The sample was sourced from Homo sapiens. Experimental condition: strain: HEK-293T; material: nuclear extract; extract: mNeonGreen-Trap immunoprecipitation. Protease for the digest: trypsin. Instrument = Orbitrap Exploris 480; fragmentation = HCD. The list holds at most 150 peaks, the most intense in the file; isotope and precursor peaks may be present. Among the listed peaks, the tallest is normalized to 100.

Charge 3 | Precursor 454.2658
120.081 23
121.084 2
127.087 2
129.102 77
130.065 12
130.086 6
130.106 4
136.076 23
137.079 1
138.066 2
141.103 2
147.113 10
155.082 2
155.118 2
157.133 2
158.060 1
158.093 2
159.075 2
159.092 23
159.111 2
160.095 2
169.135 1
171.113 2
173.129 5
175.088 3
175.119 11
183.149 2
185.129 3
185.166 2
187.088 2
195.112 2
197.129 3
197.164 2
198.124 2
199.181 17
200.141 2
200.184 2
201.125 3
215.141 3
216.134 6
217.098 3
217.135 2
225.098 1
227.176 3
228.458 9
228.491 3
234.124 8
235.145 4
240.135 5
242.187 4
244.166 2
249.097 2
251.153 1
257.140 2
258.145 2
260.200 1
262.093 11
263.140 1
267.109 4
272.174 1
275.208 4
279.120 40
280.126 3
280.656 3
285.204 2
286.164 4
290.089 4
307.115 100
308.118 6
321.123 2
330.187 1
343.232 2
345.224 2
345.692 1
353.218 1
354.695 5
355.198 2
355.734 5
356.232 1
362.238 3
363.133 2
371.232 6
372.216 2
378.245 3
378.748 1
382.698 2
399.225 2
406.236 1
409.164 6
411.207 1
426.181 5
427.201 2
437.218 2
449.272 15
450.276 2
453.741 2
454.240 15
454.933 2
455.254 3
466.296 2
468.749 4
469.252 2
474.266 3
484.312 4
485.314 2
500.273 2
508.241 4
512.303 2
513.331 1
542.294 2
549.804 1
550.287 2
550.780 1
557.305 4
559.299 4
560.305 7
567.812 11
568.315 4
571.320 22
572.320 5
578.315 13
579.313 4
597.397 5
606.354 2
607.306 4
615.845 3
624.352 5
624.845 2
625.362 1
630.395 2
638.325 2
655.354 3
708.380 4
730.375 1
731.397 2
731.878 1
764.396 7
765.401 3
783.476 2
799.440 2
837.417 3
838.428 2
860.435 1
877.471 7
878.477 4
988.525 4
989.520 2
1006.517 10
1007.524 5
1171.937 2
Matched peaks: [(129.10, "y1-H2O"), (130.09, "y1-NH3"), (130.11, "y1-H2O iso1"), (147.11, "y1"), (159.09, "immonium W"), (160.10, "immonium W iso1"), (169.14, "b3-H2O++"), (199.18, "a2"), (200.18, "a2 iso1"), (216.13, "y4-H2O++"), (227.18, "b2"), (275.21, "y2"), (280.66, "y5-H2O++"), (353.22, "internal LKE-H2O"), (362.24, "y3"), (371.23, "internal LKE"), (382.70, "y6++"), (449.27, "y4"), (450.28, "y4 iso1"), (466.30, "b4-H2O"), (484.31, "b4"), (485.31, "b4 iso1"), (500.27, "b8++"), (557.31, "internal KELW"), (559.30, "y9-NH3++"), (560.31, "y5-H2O"), (567.81, "y9++"), (568.32, "y9++ iso1"), (578.32, "y5"), (579.31, "y5 iso1"), (597.40, "b5"), (615.85, "y10-NH3++"), (624.35, "y10++"), (764.40, "y6"), (765.40, "y6 iso1"), (783.48, "b6"), (877.47, "y7"), (878.48, "y7 iso1"), (1006.52, "y8"), (1007.52, "y8 iso1")]
Suggested sequence: LLKELWESSKK
Confidence: 0.99
Could also be: none close
PTMs: none | Formula: C63H105N15O18 | Error: -0.5 ppm | Cleavages seen: 10 of 10 | Protein's organism: Homo sapiens | Observed mass: 1359.776 Da